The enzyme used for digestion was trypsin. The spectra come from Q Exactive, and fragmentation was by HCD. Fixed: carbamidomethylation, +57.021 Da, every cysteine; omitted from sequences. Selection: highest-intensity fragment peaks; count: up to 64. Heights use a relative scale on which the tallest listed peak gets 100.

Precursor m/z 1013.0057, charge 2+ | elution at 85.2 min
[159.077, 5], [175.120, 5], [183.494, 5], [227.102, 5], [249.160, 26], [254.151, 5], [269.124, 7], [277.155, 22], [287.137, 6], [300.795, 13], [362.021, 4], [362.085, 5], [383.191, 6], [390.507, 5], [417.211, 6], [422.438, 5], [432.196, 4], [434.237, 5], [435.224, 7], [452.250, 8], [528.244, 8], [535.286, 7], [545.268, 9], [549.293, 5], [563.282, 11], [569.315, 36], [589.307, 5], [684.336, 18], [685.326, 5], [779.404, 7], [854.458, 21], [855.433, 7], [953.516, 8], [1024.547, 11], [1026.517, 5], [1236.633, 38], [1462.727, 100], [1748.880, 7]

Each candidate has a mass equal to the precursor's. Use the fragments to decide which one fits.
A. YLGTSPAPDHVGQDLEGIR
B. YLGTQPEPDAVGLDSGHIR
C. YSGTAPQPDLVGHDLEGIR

YLGTQPEPDAVGLDSGHIR, option B.

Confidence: confident
Explained peaks:
m/z 175.120: y(1)
m/z 569.315: y(5)
m/z 684.336: y(6)
m/z 854.458: y(8)
m/z 953.516: y(9)
m/z 1024.547: y(10)
m/z 1236.633: y(12)
m/z 1462.727: y(14)
m/z 277.155: b(2)
m/z 435.224: b(4)
m/z 563.282: b(5)
m/z 417.211: b(4)-H2O
m/z 545.268: b(5)-H2O
m/z 249.160: a(2)
m/z 535.286: a(5)
m/z 159.077: int. GT
m/z 227.102: int. PE
m/z 269.124: int. GTQ-H2O
m/z 287.137: int. GTQ
m/z 383.191: int. PDAV